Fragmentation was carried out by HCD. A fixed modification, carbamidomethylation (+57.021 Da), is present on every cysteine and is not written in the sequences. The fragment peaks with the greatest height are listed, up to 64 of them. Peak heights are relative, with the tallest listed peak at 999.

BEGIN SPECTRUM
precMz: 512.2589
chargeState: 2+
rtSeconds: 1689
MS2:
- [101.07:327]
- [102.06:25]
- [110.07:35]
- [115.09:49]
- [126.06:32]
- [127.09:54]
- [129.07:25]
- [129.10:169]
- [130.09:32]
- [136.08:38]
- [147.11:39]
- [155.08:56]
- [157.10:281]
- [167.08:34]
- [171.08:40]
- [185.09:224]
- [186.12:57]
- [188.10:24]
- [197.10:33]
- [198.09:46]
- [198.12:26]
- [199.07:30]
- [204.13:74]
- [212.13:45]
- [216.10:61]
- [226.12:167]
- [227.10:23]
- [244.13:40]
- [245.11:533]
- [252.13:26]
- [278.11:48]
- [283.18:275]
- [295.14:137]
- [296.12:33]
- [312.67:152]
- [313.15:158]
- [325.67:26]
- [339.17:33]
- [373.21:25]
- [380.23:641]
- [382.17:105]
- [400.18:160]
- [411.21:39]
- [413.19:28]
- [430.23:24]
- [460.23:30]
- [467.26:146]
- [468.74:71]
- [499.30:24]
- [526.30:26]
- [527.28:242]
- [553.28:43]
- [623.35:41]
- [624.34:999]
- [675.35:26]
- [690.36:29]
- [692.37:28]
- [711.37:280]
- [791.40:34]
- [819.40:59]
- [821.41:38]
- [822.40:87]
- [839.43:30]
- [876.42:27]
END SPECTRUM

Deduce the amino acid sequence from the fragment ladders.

The precursor ion (m/z 512.2589, charge 2+) has a neutral mass of 1022.503 Da.

y ladder as read from the C-terminus, with water plus a proton (19.018) as the base:
y2 245.11: +226.09 = possibly E + P
y3 373.21: +128.10 = K
y4 430.23: +57.02 = G
y5 527.28: +97.05 = P
y6 624.34: +97.06 = P
y7 711.37: +87.03 = S
y8 839.43: +128.06 = Q
The last y ion falls 184.08 short of MH+, which corresponds to possibly P + S

b ions, from the N-terminus, starting at a proton (1.007):
b2 185.09: +184.08 = possibly P + S
b3 313.15: +128.06 = Q
b4 400.18: +87.03 = S

Result: {184.08}QSPPGK{226.09}, incomplete where a mass is shown.

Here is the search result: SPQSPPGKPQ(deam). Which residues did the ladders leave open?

- SP: calculated 184.085, observed 184.08
- PQ(deam): calculated 226.095, observed 226.09
Calculated mass 1022.503 Da; observed 1022.503 Da.

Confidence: confident, 99%
Explained peaks: 624.34 -> y6, 380.23 -> int. PPGK, 245.11 -> y2, 101.07 -> immonium Q, 157.10 -> a2, 711.37 -> y7, 283.18 -> int. PGK, 527.28 -> y5, 185.09 -> b2, 226.12 -> int. PQ, 400.18 -> b4, 313.15 -> b3, 312.67 -> y6^2+, 295.14 -> b3-18, 382.17 -> b4-18, 822.40 -> y8-17, 468.74 -> y9^2+, 216.10 -> int. QS, 186.12 -> int. GK, 155.08 -> int. PG, 127.09 -> int. PG-28, 198.09 -> int. QS-18, 411.21 -> y8-18^2+, 821.41 -> y8-18, 167.08 -> b2-18, 296.12 -> b3-17, 339.17 -> int. SPPG, 839.43 -> y8, 460.23 -> y9-17^2+, 252.13 -> int. PPG, 198.12 -> int. PQ-28, 373.21 -> y3, 430.23 -> y4, 188.10 -> int. QS-28, 227.10 -> y2-18